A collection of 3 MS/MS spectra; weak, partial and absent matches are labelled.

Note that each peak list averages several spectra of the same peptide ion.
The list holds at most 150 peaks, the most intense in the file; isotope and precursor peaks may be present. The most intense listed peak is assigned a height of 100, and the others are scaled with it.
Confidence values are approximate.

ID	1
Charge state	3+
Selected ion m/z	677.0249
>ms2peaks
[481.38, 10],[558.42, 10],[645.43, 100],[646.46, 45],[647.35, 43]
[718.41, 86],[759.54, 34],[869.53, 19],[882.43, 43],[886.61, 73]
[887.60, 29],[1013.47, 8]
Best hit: AVNGELSEDDIQLFPLLR
Confidence: 0.60
Other contenders: anything else - 0.40
What each peak is:
y5	645.43
y7	886.61
y5 13C	646.46
y7 13C	887.60
y7-NH3	869.53
y4-NH3	481.38
b10-NH3	1013.47

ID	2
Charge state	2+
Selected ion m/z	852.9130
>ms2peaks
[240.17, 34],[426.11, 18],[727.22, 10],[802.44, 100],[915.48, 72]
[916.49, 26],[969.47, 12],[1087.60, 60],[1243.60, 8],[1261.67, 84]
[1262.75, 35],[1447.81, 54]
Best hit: QEWSSTAITDRPTVN
Confidence: 0.90
Chemical formula: C72H113N21O27
Monoisotopic mass: 1703.8115 Da
Explained intensity: 98%
Backbone bonds with an ion: 5 of 14
Protein match: ECA polysaccharide chain length modulation protein (wzzE, P0AG00)
Taxon: Escherichia coli
What each peak is:
y7	802.44
y12	1261.67
y8	915.48
y10	1087.60
y13	1447.81
y12 13C	1262.75
b2-H2O	240.17
y8 13C	916.49
b3-H2O	426.11
y9-NH3	969.47
y12-H2O	1243.60

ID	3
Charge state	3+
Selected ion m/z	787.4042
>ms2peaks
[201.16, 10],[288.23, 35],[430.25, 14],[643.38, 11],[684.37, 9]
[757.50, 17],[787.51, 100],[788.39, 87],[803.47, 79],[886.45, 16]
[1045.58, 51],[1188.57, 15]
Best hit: KTDLALDEWDKEITPSTELR
Confidence: 0.90
Chemical formula: C103H166N26O37
Monoisotopic mass: 2359.1907 Da
Explained intensity: 50%
Backbone bonds with an ion: 5 of 19
Protein match: Uncharacterized protein YeaO (yeaO, P76243)
Taxon: Escherichia coli
What each peak is:
y7	803.47
y9	1045.58
y2	288.23
b7	757.50
b8	886.45
a4 or y11^3+	430.25
y6-H2O	684.37

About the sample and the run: The sample analysed here came from Escherichia coli. Fragmented using HCD. The fragment scans are low resolution (about ±0.5 m/z).